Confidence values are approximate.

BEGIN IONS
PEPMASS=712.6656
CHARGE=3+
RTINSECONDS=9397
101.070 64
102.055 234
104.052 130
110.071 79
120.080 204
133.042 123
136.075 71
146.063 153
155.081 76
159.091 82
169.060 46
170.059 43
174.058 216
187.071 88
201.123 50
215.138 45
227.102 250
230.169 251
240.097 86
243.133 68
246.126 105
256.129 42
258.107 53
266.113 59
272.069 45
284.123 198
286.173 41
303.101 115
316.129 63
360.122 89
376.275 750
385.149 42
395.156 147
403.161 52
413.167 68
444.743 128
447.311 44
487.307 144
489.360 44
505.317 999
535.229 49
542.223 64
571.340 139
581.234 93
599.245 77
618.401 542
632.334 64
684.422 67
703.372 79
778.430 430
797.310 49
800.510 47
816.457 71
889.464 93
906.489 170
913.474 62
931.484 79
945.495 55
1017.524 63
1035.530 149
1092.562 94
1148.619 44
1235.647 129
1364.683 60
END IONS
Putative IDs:
#1 (+42.01)-MEGPEWESLEQC(+57.02)LEK(+229.16), 0.99
Modifications: acetylation on the N-terminus, carbamidomethylation on C12 and a TMT 6/10/11-plex tag on K15; Formula: C89[13C]4H143N20[15N]O32S2; Explained intensity: 77%; Bond coverage: 12 of 14; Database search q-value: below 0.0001; Protein match: CN hydrolase domain-containing protein (UPB1, A0ABI8A9B9); Position in protein: 1-15; Species: Felis catus; Measured neutral mass: 2134.975 Da; Residues whose order the peaks leave open: P4-W6
What each peak is: {"505.317": "y2", "376.275": "y1", "618.401": "y3", "778.430": "y4", "230.169": "intact tag", "227.102": "internal-PE", "102.055": "imm. E", "174.058": "b1", "284.123": "internal-EGP", "906.489": "y5", "146.063": "a1", "1035.530": "y6", "487.307": "y2-H2O", "104.052": "imm. M", "1235.647": "y8", "444.743": "y5-H2O^2", "133.042": "imm. C(cam)", "303.101": "b2", "889.464": "y5-NH3", "360.122": "b3", "187.071": "internal-EG", "240.097": "internal-EQ-H2O", "159.091": "imm. W", "155.081": "internal-GP", "413.167": "internal-EGPE", "243.133": "internal-LE", "101.070": "imm. Q", "542.223": "internal-PEWE", "1017.524": "y6-H2O", "316.129": "internal-EW", "1364.683": "y9", "266.113": "internal-EGP-H2O", "258.107": "internal-EQ", "403.161": "internal-WES", "201.123": "internal-SL", "169.060": "internal-EG-H2O", "215.138": "internal-LE-CO", "1148.619": "y7", "385.149": "internal-WES-H2O"}

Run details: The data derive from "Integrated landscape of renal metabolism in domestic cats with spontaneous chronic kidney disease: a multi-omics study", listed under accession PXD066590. Source species: Felis catus. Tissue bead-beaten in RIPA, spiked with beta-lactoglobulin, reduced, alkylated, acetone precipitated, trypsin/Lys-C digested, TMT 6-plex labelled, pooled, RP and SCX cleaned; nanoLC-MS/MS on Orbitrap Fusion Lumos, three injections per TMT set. Experimental condition: material: kidney cortex. Cleavage enzyme: trypsin. The instrument in this experiment was Orbitrap Fusion Lumos.